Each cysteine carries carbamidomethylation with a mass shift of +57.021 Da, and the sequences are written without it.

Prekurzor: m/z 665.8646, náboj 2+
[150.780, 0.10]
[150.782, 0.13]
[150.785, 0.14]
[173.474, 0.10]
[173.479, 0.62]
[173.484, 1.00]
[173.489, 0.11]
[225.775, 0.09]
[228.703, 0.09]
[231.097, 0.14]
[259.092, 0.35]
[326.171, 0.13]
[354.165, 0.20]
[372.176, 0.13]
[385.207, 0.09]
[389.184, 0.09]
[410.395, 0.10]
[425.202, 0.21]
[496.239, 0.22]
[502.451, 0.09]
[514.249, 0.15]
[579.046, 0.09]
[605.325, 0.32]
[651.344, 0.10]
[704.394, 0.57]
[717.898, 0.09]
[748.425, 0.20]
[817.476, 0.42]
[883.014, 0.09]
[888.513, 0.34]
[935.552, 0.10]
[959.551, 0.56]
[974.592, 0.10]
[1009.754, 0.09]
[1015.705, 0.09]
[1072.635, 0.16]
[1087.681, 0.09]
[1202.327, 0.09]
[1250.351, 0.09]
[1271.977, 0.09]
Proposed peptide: EEIAALVTELSR, probability 99%
Calculated mass: 1329.7140 Da
Precursor error: +0.5 ppm
Intensity explained: 49%
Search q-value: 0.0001
Protein's organism: Chlamydomonas reinhardtii
Precursor neutral mass: 1329.715 Da
Order not shown by the fragments: T8-R12
Fragment ions: 605.33 is y5, 704.39 is y6, 817.48 is y7, 888.51 is y8, 959.55 is y9, 1072.64 is y10, 259.09 is b2, 372.18 is b3, 514.25 is b5, 354.17 is b3-H2O, 425.20 is b4-H2O, 496.24 is b5-H2O, 231.10 is a2, 385.21 is int EIAA

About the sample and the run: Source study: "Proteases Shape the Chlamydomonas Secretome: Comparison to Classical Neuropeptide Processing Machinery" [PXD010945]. Sample source (organism): Chlamydomonas reinhardtii. Sample details: material: soluble secretome of mating gametes; extract: SDS-PAGE gel slice, tryptic digest. The peptides come from proteins digested with trypsin. Instrument = Orbitrap Fusion; fragmentation = HCD.